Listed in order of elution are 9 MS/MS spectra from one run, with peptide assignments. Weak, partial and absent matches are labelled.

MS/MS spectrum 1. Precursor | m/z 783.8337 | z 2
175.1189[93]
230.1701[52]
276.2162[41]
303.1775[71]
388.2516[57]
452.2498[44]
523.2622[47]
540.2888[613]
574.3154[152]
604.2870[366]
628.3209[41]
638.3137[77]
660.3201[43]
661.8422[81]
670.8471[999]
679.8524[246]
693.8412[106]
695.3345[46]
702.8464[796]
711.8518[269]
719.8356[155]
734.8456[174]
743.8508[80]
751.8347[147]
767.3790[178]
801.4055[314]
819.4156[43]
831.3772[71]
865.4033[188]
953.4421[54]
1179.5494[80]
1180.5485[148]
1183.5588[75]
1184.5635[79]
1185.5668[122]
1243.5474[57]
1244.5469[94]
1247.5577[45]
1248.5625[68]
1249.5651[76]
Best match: (+304.21)-M(+15.99)ADTGS(+79.97)PGM(+15.99)QR, probability 0.90; (+304.21)-M(+15.99)ADT(+79.97)GSPGM(+15.99)QR, probability 0.10
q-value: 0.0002
Observed mass: 1565.653 Da
What each peak is under the best match:
y5-CH4SO: 540.2888
y5: 604.2870
b6-H3PO4: 865.4033
prec-H3PO4 2+: 734.8456
b3-CH4SO: 574.3154
prec-CH4SO 2+: 751.8347
y1: 175.1189
b3: 638.3137
y8-H3PO4: 831.3772
y2: 303.1775
b1: 452.2498

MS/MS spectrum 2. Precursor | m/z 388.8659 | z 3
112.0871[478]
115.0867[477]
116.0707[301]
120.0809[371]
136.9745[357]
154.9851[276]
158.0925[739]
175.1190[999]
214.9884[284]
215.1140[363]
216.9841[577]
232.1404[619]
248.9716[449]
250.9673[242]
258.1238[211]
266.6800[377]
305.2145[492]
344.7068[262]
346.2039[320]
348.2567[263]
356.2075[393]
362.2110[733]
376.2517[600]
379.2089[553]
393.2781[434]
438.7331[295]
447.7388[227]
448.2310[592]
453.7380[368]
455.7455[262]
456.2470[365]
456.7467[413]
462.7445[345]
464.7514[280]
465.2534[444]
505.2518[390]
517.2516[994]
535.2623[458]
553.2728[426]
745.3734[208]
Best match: (+304.21)-ARSS(+79.97)FGR, probability 0.70; (+304.21)-ARS(+79.97)SFGR, probability 0.30
Observed mass: 1163.576 Da
What each peak is under the best match:
y1: 175.1190
y1-NH3: 158.0925
y2: 232.1404
b1: 376.2517
y4-H3PO4: 448.2310
y3: 379.2089
tag ion: 305.2145
imm R-NH3: 112.0871
y5-H3PO4: 535.2623
prec-H3PO4 3+: 356.2075
b2 2+: 266.6800
imm F: 120.0809
y2-NH3: 215.1140
a1: 348.2567
b4-H3PO4 2+: 344.7068

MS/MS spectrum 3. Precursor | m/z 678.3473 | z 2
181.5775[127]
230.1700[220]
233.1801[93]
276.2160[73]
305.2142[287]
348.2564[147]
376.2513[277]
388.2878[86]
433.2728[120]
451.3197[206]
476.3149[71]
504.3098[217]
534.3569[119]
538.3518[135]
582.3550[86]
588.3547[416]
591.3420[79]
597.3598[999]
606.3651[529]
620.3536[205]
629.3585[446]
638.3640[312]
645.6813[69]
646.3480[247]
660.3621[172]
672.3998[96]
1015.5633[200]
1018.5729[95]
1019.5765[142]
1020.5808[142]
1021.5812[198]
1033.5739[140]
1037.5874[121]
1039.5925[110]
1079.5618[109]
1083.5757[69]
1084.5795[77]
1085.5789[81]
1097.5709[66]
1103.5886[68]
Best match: (+304.21)-AGASS(+79.97)M(+15.99)K(+304.21), probability 0.95
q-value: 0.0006
Observed mass: 1354.680 Da
What each peak is:
prec-H3PO4 2+: 629.3585
tag ion: 305.2142
b1: 376.2513
prec-CH4SO 2+: 646.3480
b3: 504.3098
y1: 451.3197
b5-H3PO4: 660.3621
a1: 348.2564
b2: 433.2728
y2-CH4SO: 534.3569
b4: 591.3420
a3: 476.3149

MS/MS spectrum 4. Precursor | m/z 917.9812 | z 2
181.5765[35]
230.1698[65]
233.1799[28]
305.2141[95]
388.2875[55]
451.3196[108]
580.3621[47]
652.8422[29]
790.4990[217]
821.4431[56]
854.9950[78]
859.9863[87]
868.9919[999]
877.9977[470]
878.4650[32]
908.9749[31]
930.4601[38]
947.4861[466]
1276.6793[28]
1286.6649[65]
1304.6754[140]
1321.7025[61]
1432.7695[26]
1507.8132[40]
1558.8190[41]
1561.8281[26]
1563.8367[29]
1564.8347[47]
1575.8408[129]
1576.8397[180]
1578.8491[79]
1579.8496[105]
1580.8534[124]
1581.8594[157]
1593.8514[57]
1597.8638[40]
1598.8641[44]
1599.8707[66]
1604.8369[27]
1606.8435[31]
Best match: (+304.21)-GSSERGS(+79.97)PIEK(+304.21), probability 0.99
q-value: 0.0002
Observed mass: 1833.948 Da
What each peak is:
prec-H3PO4 2+: 868.9919
b7-H3PO4: 947.4861
y4: 790.4990
y1: 451.3196
tag ion: 305.2141
b10-H3PO4: 1286.6649
b5: 821.4431
y2: 580.3621
b6: 878.4650
prec-H2O 2+: 908.9749

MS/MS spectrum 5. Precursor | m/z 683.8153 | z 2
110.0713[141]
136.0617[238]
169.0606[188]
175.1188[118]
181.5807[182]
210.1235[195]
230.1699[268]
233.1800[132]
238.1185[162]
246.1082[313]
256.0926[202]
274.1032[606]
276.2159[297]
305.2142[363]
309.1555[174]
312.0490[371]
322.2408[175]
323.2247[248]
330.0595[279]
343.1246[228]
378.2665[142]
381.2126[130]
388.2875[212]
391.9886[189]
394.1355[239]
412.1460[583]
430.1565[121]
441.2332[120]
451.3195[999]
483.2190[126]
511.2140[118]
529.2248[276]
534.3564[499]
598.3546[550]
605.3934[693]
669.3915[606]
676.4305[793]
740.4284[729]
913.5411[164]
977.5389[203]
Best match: (+42.01)-SGSS(+79.97)SVAAM(+15.99)K(+304.21), probability 0.55; (+42.01)-SGSSS(+79.97)VAAM(+15.99)K(+304.21), probability 0.25; (+42.01)-SGS(+79.97)SSVAAM(+15.99)K(+304.21), probability 0.10; (+42.01)-S(+79.97)GSSSVAAM(+15.99)K(+304.21), probability 0.05
Observed mass: 1365.616 Da
What each peak is under the best match:
y1: 451.3195
y4-CH4SO: 676.4305
y4: 740.4284
y3-CH4SO: 605.3934
b3: 274.1032
y3: 669.3915
y2: 598.3546
y2-CH4SO: 534.3564
tag ion: 305.2142
a3: 246.1082
b6-H3PO4: 529.2248
b4-H3PO4: 343.1246
b3-H2O: 256.0926
b2-H2O: 169.0606
b5-H3PO4: 430.1565

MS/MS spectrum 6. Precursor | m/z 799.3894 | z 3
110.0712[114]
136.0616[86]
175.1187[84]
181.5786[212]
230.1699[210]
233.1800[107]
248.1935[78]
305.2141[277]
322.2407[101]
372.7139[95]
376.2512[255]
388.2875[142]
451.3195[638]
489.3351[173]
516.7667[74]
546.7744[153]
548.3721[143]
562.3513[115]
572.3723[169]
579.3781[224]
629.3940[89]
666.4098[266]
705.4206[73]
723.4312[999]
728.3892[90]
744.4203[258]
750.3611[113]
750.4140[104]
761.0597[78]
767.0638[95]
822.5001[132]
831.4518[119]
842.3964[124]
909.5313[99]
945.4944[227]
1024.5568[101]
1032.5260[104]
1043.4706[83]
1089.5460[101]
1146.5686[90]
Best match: (+304.21)-ALT(+79.97)GDSNSGGQDSVGSQK(+304.21), probability 0.99
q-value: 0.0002
Observed mass: 2395.146 Da
What each peak is:
y4: 723.4312
y1: 451.3195
tag ion: 305.2141
y3: 666.4098
b5-H3PO4: 744.4203
b1: 376.2512
b7-H3PO4: 945.4944
y2: 579.3781
b2: 489.3351
b3-H3PO4: 572.3723
y5: 822.5001
b5: 842.3964
b6-H3PO4: 831.4518
y2-NH3: 562.3513
b8-H3PO4: 1032.5260
y7: 1024.5568
b9-H3PO4: 1089.5460
y6: 909.5313
b10-H3PO4: 1146.5686
b4-H3PO4: 629.3940
b7: 1043.4706
y4-H2O: 705.4206

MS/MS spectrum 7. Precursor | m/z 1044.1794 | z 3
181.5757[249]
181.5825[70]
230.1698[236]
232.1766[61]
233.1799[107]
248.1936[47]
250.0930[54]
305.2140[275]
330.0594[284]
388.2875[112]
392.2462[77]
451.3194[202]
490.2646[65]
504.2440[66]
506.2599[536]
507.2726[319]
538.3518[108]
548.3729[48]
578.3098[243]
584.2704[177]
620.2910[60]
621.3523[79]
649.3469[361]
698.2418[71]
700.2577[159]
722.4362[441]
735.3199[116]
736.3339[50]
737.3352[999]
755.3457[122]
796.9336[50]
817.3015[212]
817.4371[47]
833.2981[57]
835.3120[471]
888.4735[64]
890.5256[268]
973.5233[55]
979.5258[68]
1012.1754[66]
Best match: (+304.21)-SDAAPAAS(+79.97)DSK(+304.21)PSS(+79.97)AEPAPSSK(+304.21), probability 0.25; (+304.21)-SDAAPAAS(+79.97)DSK(+304.21)PS(+79.97)SAEPAPSSK(+304.21), probability 0.20; (+304.21)-SDAAPAASDS(+79.97)K(+304.21)PSS(+79.97)AEPAPSSK(+304.21), probability 0.15; (+304.21)-SDAAPAASDS(+79.97)K(+304.21)PS(+79.97)SAEPAPSSK(+304.21), probability 0.15
Observed mass: 3129.516 Da
What each peak is under the best match:
y4: 722.4362
b4: 649.3469
b2: 507.2726
tag ion: 305.2140
y6: 890.5256
b3: 578.3098
y1: 451.3194
y2: 538.3518
a4: 621.3523
b1: 392.2462
b7: 888.4735
b6: 817.4371

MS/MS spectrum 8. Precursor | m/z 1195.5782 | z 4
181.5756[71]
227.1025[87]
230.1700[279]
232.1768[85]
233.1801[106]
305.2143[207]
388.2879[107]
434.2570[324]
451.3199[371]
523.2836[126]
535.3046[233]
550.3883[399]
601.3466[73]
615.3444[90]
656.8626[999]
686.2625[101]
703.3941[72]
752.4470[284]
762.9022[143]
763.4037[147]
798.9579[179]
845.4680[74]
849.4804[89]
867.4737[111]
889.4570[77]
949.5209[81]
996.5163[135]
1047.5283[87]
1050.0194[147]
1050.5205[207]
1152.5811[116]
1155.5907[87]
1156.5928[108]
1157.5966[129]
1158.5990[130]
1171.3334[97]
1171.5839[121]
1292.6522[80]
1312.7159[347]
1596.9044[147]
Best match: (+304.21)-ETPAGERALT(+79.97)PDSASSGANPESQEDAETPAK(+304.21)EDSDVK(+304.21), probability 0.90
Observed mass: 4778.284 Da
What each peak is:
b10-H3PO4 2+: 656.8626
y2: 550.3883
y1: 451.3199
b10-H3PO4: 1312.7159
b1: 434.2570
y4: 752.4470
b2: 535.3046
tag ion: 305.2143
b19-H3PO4 2+ 13C: 1050.5205
y9 2+: 798.9579
y9: 1596.9044
b12-H3PO4 2+ 13C: 763.4037
b19-H3PO4 2+: 1050.0194
b12-H3PO4 2+: 762.9022
y6: 996.5163
b7 2+: 523.2836
y5: 867.4737
int. PESQED: 686.2625
b9 2+: 615.3444
y10 2+: 849.4804
int. PE: 227.1025
y12 2+: 949.5209
b6: 889.4570
int. PAK(+304.21)ED: 845.4680
b4: 703.3941

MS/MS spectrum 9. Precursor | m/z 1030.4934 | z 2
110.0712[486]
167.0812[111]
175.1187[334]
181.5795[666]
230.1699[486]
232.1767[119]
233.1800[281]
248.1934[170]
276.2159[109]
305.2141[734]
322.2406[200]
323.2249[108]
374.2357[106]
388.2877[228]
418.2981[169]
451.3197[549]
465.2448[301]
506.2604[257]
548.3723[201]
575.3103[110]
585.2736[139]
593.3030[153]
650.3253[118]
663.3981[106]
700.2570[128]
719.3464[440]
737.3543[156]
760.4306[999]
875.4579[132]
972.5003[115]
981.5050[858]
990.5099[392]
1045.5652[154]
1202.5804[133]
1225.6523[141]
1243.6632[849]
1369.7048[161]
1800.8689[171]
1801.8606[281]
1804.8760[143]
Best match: (+304.21)-C(+57.02)QGS(+79.97)PTGLDSGTQVIR, probability 0.95; (+304.21)-C(+57.02)QGSPT(+79.97)GLDSGTQVIR, probability 0.05
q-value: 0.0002
Observed mass: 2058.972 Da
What each peak is under the best match:
y7: 760.4306
prec-H3PO4 2+: 981.5050
y12: 1243.6632
tag ion: 305.2141
b4-H3PO4: 719.3464
y1: 175.1187
b1: 465.2448
y14-H3PO4: 1369.7048
y10: 1045.5652
b2: 593.3030
y12-H2O: 1225.6523
b9-H3PO4: 1202.5804
y8: 875.4579
b3: 650.3253

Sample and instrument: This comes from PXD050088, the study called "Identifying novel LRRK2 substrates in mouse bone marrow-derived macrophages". The specimen is from Mus musculus. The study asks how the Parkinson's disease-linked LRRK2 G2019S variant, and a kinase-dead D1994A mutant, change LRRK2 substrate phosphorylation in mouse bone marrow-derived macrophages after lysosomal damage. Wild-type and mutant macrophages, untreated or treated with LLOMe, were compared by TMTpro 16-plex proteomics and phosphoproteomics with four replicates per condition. The sample: material: bone marrow-derived macrophages. Digest: trypsin. For these measurements the instrument was Orbitrap Eclipse and fragmentation was done by HCD.